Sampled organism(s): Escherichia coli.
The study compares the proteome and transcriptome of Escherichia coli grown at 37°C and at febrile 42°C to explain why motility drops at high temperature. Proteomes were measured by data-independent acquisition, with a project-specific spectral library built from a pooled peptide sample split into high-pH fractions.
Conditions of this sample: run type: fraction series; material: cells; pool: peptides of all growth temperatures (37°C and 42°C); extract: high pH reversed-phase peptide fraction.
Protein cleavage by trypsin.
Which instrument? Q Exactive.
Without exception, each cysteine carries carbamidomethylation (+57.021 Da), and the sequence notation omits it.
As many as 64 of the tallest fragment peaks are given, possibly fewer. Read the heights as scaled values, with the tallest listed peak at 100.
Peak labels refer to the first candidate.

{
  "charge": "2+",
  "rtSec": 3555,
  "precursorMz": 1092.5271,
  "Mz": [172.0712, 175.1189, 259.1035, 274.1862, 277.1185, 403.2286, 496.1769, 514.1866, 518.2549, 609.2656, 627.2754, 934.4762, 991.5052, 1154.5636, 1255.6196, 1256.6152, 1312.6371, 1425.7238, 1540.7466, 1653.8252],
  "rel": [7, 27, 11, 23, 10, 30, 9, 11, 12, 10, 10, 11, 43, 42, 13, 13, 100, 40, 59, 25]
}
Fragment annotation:
- y1+ +R, 175.12
- y2+ +V, 274.19
- y3+ +E, 403.23
- y4+ +D, 518.25
- y8+, 934.48
- y9+ +G, 991.51
- y10+ +Y, 1154.56
- y11+ +T, 1255.62
- y12+ +G, 1312.64
- y13+ +L, 1425.72
- y14+ +D, 1540.75
- y15+ +L, 1653.83
- b2+ +GN, 172.07
- b3+ +S, 259.10
- b6-NH3+, 514.19
- b7-NH3+, 627.28
- y11+ isotope, 1256.62
First choice: GNSGNTLDLGTYGTTTLDEVR
Match confidence: firm
Modifications: none
Elemental formula: C90H146N26O37
Theoretical neutral mass: 2183.0342 Da
Mass error: +2.5 ppm
Matched intensity: 94%
Backbone bonds with an ion: 14 of 20
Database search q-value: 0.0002
Protein: Basal-body rod modification protein FlgD (flgD, P75936)
Location: 208-228
Observed mass: 2183.040 Da